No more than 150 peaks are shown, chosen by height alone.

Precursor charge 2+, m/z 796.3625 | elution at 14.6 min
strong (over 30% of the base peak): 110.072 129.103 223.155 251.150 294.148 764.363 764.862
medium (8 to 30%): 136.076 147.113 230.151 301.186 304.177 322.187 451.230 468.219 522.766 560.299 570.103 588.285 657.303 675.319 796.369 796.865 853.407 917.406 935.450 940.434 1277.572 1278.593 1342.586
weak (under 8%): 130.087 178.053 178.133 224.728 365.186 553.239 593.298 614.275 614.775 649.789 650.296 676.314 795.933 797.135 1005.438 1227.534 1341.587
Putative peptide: HLAEHSPYYEAM[Oxidation]K
Reliability: almost certain, 99%
Calculated mass: 1590.7137 Da
Precursor mass error: -2.0 ppm
Bond coverage: 9 of 12
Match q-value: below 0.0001
Protein match: Heat shock protein 75 kDa, mitochondrial (TRAP1, Q12931)
Location: 506-518
Species: Homo sapiens
Precursor neutral mass: 1590.710 Da
Order not shown by the fragments: H1-L2, P7-Y8, Y9-E10
Annotated peaks: y1 at 147.113 | y2 at 294.148 | y3 at 365.186 | y5 at 657.303 | y7 at 917.406 | y11 at 1341.587 | b2 at 251.150 | b3 at 322.187 | b4 at 451.230 | b5 at 588.285 | b6 at 675.319 | b8 at 935.450 | b8(2+) at 468.219 | b10 at 1227.534 | b10(2+) at 614.275 | b11(2+) at 649.789 | y1-H2O at 129.103 | y1-NH3 at 130.087 | y2-CH4SO at 230.151 | y3-CH4SO at 301.186 | y7-CH4SO at 853.407 | y8-CH4SO at 940.434 | y11-CH4SO at 1277.572 | b3-H2O at 304.177 | a2 at 223.155 | p-CH4SO(2+) at 764.363 | p(2+) at 796.369 | imm H at 110.072 | imm Y at 136.076 | b10(2+) M+1 at 614.775 | b11(2+) M+1 at 650.296 | p-CH4SO(2+) M+1 at 764.862 | p(2+) M+1 at 796.865 | y11 M+1 at 1342.586

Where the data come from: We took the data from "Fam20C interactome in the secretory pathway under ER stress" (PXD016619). This sample is of Homo sapiens origin. Anti-FLAG immunoprecipitation from HepG2 lysates, SDS-PAGE, in-gel trypsin digestion; nano-LC on C18 column, Q Exactive, data-dependent top-20 HCD, positive mode. The sample: strain: HepG2; material: cells; genotype: FLAG-tagged Fam20C overexpression; extract: anti-FLAG immunoprecipitation, in-gel digest. Digestion protease: trypsin. MS/MS on Q Exactive, fragmentation by HCD.